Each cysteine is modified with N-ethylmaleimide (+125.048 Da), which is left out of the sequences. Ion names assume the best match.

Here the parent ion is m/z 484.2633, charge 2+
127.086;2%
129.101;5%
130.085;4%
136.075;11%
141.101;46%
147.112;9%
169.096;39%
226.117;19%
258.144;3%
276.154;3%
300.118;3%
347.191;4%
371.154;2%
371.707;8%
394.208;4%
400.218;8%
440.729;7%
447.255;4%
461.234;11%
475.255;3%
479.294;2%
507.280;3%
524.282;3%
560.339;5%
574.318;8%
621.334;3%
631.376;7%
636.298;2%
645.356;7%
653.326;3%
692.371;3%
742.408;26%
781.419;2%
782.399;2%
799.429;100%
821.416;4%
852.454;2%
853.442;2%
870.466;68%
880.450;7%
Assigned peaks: y1 +K at 147.11 | y2 +E at 276.15 | y3 +A at 347.19 | y4 +N at 461.23 | y5 +L at 574.32 | y6 +A at 645.36 | y7 +P at 742.41 | y7++ at 371.71 | y8 +G at 799.43 | y8++ at 400.22 | y9 +A at 870.47 | b2 +PA at 169.10 | b3 +G at 226.12 | b5 +PA at 394.21 | b7 +LN at 621.33 | b8 +A at 692.37 | b9 +E at 821.42 | y1-H2O at 129.10 | y1-NH3 at 130.09 | y2-H2O at 258.14 | y8-H2O at 781.42 | y8-NH3 at 782.40 | y9-H2O at 852.45 | y9-NH3 at 853.44 | a2 at 141.10 | parent-H2O++ at 475.26
Candidates, best first:
1) PAGPALNAEK: 0.99
Chemical formula: C42H70N12O14
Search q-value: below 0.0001
Organism: Rhodotorula toruloides
Specificity: one end was not made by the enzyme
Residues whose order the peaks leave open: none

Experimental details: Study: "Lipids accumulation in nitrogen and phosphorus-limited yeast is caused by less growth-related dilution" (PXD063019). The study covers Yarrowia lipolytica and Rhodotorula toruloides. Experimental condition: strain: IFO0880; material: cells; method: label-free data-dependent acquisition, Orbitrap Fusion Lumos. Proteins were cut into peptides with trypsin. Method used for fragmentation: HCD.